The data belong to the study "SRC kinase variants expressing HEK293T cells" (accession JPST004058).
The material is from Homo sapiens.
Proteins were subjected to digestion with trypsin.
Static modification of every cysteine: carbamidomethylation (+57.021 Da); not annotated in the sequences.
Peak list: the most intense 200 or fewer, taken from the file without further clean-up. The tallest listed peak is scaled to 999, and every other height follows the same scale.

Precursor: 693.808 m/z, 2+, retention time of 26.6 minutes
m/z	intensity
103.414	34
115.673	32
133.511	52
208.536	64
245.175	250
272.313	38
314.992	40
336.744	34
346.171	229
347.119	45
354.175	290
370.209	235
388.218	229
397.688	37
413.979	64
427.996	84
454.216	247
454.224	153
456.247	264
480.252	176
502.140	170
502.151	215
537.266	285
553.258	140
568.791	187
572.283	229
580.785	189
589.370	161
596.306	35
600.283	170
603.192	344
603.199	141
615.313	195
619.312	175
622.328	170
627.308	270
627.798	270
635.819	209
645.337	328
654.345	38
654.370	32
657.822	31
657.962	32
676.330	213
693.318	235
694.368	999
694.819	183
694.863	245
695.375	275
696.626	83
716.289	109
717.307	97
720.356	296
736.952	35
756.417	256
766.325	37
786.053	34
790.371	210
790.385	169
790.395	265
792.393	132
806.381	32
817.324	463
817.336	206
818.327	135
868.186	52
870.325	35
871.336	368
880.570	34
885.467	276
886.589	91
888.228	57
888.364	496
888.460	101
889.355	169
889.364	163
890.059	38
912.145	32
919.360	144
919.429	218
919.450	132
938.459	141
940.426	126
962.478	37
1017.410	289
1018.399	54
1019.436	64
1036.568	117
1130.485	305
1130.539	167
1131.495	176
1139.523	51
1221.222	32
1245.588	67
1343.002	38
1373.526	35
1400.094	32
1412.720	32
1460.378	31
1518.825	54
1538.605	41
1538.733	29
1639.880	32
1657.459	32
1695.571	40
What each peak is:
mz,ion
502.151,y3 +S(ph)CR
603.199,y4 +T
716.289,y5 +L
817.324,y6 +T
888.364,y7 +A
1017.410,y8 +E
1130.485,y9 +L
370.209,b4
885.467,b9
790.385,y7-H3PO4
871.336,y7-NH3
919.429,y8-H3PO4
580.785,y10-H3PO4^2
553.258,b6-NH3
818.327,y6 iso1
889.364,y7 iso1
1131.495,y9 iso1
Interpretation: AGQLEATLTS(ph)CR
Certainty: 0.80
Could also be: AGQLEATLT(ph)SCR 0.20
Protein match: Protein Hook homolog 2 (HOOK2, Q96ED9); Protein positions: 307-318; Precursor neutral mass: 1385.601 Da